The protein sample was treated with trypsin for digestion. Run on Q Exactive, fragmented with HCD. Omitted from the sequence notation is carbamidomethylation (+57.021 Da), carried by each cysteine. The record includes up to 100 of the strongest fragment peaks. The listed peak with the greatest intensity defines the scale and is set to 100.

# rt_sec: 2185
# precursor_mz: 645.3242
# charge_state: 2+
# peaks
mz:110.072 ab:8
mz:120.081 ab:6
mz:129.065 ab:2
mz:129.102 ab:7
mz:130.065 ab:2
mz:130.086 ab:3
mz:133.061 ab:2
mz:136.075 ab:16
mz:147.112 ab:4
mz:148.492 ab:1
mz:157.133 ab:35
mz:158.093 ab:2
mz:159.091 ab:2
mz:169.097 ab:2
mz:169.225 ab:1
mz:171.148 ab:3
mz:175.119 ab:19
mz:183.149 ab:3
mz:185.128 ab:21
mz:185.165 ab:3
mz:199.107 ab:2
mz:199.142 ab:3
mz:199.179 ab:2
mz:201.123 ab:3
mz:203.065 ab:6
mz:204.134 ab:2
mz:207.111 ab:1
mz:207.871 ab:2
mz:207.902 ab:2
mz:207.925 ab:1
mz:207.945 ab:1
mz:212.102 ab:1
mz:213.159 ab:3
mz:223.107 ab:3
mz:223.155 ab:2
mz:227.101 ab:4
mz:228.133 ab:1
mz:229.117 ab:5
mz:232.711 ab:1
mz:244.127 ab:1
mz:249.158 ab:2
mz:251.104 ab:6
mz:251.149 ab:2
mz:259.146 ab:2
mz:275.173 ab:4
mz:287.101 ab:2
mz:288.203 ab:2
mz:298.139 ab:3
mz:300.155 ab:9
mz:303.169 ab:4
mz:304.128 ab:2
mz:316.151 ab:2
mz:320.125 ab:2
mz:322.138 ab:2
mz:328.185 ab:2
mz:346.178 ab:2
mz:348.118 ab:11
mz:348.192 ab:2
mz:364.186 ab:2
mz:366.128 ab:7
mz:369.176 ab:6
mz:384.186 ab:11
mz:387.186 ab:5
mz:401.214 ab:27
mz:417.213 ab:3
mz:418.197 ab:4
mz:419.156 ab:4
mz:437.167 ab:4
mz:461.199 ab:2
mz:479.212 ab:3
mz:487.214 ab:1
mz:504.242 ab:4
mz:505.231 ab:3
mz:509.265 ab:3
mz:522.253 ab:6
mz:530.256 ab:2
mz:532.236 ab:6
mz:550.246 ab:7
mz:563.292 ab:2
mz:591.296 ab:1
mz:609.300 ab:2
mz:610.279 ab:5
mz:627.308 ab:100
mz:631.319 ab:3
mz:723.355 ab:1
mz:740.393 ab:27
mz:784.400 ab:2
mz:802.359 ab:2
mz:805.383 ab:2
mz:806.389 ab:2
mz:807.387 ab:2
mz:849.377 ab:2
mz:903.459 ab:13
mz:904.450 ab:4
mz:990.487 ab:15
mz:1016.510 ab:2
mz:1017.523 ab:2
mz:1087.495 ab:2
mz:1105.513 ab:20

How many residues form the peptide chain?
The peptide has 11 residues.

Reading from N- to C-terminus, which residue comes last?
R, that is, arginine.

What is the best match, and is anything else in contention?
ALDSYIPEPER (confident, 99%)

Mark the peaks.
136.075 (imm Y); 157.133 (a(2)); 158.093 (y(1)-NH3); 175.119 (y(1)); 185.128 (b(2)); 199.107 (int PE-CO); 201.123 (int LD-CO); 203.065 (int DS); 223.107 (int SY-CO); 227.101 (int PE); 229.117 (int LD); 251.104 (int SY); 298.139 (int LDS-H2O); 300.155 (b(3)); 316.151 (int LDS); 346.178 (int SYI-H2O); 348.118 (int DSY-H2O); 364.186 (int SYI); 366.128 (int DSY); 369.176 (b(4)-H2O); 384.186 (y(3)-NH3); 387.186 (b(4)); 401.214 (y(3)); 479.212 (int LDSY); 522.253 (a(5)); 530.256 (y(4)); 532.236 (b(5)-H2O); 550.246 (b(5)); 609.300 (y(5)-H2O); 610.279 (y(5)-NH3); 627.308 (y(5)); 740.393 (y(6)); 903.459 (y(7)); 990.487 (y(8)); 1087.495 (y(9)-H2O); 1105.513 (y(9))